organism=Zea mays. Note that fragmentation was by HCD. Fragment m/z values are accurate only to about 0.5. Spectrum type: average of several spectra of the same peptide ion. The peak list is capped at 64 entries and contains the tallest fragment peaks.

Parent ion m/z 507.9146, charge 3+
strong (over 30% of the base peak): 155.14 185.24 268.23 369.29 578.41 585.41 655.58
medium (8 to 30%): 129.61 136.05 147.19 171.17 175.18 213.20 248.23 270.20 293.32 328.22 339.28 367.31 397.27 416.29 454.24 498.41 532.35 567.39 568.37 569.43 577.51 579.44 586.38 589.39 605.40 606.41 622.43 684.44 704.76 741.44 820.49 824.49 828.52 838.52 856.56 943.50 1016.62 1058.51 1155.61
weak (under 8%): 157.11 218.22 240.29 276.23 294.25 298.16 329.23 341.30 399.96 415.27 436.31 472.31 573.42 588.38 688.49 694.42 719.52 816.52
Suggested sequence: PGLVPDDSGVSEGHR (99%)
Elemental formula: C63H100N20O24
Calculated mass: 1520.7219 Da
Intensity explained: 57%
Bond coverage: 12 of 14
Order taken from the database: P1-G2, G13-H14
Identified fragments:
585.41 y(5)+
268.23 b(3)+
369.29 y(3)+
185.24 y(3)++
578.41 y(11)++
155.14 b(2)+
367.31 b(4)+
741.44 y(7)+
175.18 y(1)+
577.51 b(12)++
586.38 y(5)+ 13C
567.39 y(5)-H2O+
498.41 y(4)+
838.52 b(9)+
828.52 y(8)+
1058.51 y(10)+
684.44 y(6)+
943.50 y(9)+
1155.61 y(11)+
293.32 y(5)++
820.49 b(9)-H2O+
694.42 b(7)+
472.31 y(9)++
240.29 a(3)+
436.31 a(5)+